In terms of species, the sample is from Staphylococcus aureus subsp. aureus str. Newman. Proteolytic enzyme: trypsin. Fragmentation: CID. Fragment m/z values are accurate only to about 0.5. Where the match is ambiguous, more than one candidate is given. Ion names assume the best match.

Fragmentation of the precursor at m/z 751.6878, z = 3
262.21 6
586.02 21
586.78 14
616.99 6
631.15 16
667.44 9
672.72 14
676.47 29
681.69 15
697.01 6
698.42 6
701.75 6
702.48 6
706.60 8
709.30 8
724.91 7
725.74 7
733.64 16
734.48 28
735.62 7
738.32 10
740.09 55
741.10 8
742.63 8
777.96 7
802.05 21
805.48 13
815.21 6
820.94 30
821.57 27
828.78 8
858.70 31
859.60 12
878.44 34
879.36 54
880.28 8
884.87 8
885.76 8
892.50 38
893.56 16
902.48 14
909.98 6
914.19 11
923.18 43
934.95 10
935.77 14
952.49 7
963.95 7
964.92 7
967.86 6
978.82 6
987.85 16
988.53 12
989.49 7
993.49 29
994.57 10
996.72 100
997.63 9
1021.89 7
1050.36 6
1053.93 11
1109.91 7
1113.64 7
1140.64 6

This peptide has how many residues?
Peptide length = 18 residues.

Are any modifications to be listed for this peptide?
Yes, record a heavy SILAC label on K6 and a heavy SILAC label on K18.

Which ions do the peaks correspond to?
805.48 = y6, 892.50 = y7 +S, 993.49 = y8 +T, 1140.64 = y9 +F, 802.05 = y13 2+, 858.70 = y14 2+ +L, 923.18 = y15 2+ +E, 996.72 = y16 2+ +F, 1053.93 = y17 2+ +N, 262.21 = b2 +FN, 1113.64 = b9, 631.15 = b10 2+ +F, 681.69 = b11 2+ +T, 667.44 = y11-H2O 2+, 914.19 = y15-H2O 2+, 676.47 = y5 or y11 2+, 893.56 = y7 isotope, 994.57 = y8 isotope

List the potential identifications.
FNFELK(+8)DPNFTSEENMFK(+8)
How sure: high

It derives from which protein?
Probable quinol oxidase subunit 2 (qoxA, Q99V36), residues 279 to 296.